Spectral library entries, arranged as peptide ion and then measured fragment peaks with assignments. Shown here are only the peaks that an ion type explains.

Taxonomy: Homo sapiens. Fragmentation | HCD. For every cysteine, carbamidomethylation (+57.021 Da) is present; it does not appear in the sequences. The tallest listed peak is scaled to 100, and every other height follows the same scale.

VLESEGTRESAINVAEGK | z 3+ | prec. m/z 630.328
(102.0553 11) immonium E
(129.1023 18) y1-H2O
(130.0868 13) y1-NH3
(147.1128 29) y1
(185.1652 64) a2
(201.0876 3) AE internal
(204.1341 22) y2
(213.1597 38) b2
(215.1398 7) LE-CO internal
(243.1343 4) LE internal
(315.1649 7) y3-H2O
(333.1762 7) y3
(404.2132 13) y4
(617.3274 9) y6
(666.3438 10) y13(2+)
(730.8682 4) y14(2+)
(774.3875 40) y15(2+)
(829.9105 17) y16-H2O(2+)
(830.4017 13) y16-NH3(2+)
(838.9087 100) y16(2+)
(843.4125 3) b16(2+)
(895.4476 33) y17(2+)
Conf.: secure, 99%

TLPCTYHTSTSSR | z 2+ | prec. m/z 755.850
(110.0708 12) immonium H
(133.0422 6) immonium C(cam)
(136.0751 6) immonium Y
(175.1184 26) y1
(187.1434 100) a2
(215.1383 18) b2
(230.0948 21) PC-CO internal
(258.0895 33) PC internal
(301.1284 5) YH internal
(341.1270 14) PCT-H2O internal
(349.1803 6) y3
(359.1375 17) PCT internal
(522.1982 7) PCTY internal
(537.2621 15) y5
(638.3073 33) y6
(639.7751 6) y11-H2O(2+)
(648.7817 13) y11(2+)
(659.2562 9) PCTYH internal
(760.3032 5) PCTYHT internal
(775.3665 49) y7
(938.4255 24) y8
(1039.4772 46) y9
(1199.5145 18) y10
(1296.5579 65) y11
Conf.: secure, 99%